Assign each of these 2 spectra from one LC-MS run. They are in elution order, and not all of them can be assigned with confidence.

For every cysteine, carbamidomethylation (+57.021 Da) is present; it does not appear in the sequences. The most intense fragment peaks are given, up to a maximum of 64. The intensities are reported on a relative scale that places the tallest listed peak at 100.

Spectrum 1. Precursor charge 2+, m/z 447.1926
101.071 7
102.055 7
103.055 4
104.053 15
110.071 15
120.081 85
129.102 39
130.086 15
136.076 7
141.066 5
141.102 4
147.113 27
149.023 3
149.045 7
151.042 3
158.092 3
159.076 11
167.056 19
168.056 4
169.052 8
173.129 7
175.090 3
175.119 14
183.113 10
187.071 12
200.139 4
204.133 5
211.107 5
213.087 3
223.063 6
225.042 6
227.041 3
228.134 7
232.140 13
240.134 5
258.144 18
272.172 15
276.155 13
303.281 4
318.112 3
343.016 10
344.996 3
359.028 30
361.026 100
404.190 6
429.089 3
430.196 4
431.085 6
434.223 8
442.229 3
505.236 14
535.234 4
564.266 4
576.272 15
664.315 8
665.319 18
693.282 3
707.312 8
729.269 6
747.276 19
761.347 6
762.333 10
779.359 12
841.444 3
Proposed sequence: no confident match
Precursor neutral mass: 892.371 Da

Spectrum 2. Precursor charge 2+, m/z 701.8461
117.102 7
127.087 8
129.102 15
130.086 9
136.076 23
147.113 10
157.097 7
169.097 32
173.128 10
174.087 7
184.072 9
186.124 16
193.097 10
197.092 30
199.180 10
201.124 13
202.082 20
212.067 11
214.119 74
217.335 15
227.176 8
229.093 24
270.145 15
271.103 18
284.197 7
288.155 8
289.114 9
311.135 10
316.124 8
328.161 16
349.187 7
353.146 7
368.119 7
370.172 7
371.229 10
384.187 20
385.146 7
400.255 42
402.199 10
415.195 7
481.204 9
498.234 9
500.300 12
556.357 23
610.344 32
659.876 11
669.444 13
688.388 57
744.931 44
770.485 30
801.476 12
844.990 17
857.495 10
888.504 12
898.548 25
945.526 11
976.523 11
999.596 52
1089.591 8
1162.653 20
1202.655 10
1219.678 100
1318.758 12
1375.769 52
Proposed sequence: no peptide assigned
Precursor neutral mass: 1401.678 Da
Some peaks fit a peptide that may have been co-isolated: VNNSSLIGVGYTQTLRPGVK, 3+, precursor 701.72. Ions: y1 at 147.113, b2 at 214.119, b3 at 328.161, y4 at 400.255, b4 at 415.195, y5 at 556.357, y6 at 669.444, y7 at 770.485, y8 at 898.548, y9 at 999.596, y10 at 1162.653, y11 at 1219.678, y13 at 1375.769

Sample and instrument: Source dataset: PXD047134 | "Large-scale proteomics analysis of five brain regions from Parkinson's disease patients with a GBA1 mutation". Sample organism: Homo sapiens. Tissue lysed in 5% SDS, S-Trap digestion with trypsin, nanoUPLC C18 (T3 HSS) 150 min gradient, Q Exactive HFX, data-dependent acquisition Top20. Experimental condition: material: brain tissue; clinical group: idiopathic Parkinson's disease. Digestion: trypsin. Fragmentation was carried out by HCD.